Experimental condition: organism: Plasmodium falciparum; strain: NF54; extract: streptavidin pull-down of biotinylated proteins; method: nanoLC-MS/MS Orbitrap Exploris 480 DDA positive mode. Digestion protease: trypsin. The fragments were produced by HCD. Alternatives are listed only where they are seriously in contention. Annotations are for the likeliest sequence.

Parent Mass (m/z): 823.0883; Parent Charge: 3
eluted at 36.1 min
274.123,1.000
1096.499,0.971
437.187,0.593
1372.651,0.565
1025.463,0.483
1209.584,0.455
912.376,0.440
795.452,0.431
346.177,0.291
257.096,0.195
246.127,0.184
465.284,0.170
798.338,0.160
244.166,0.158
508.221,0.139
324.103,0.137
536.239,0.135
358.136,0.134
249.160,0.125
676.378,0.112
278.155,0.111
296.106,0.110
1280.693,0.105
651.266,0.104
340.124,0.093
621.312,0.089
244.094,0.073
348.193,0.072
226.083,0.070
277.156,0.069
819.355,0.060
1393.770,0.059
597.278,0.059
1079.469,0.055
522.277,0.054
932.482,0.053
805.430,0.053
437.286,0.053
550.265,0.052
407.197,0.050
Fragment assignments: 244.166 (y2 +PK) | 1280.693 (y11) | 1393.770 (y12 +I) | 932.482 (y16++) | 244.094 (b2 +EN) | 358.136 (b3 +N) | 226.083 (b2-H2O) | 340.124 (b3-H2O)
Interpretation: ENNFVNQDIISTNIHEIIEPK
Estimated confidence: 0.90
PTMs: none
Chemical formula: C108H171N29O37
Error: +1.6 ppm
Explained intensity: 9%
Bond coverage: 6 of 20
Observed mass: 2466.243 Da
Order not shown by the fragments: E1-N2, F4-V5, N6-I9, S11-E19, P20-K21
Probable second peptide in the scan: LC(cam)YIALNFDEEMK [z=2] - 274.123 (b2) | 278.155 (y2) | 407.197 (y3) | 437.187 (b3) | 536.239 (y4) | 651.266 (y5) | 798.338 (y6) | 912.376 (y7) | 1025.463 (y8) | 1096.499 (y9) | 1209.584 (y10) | 1372.651 (y11)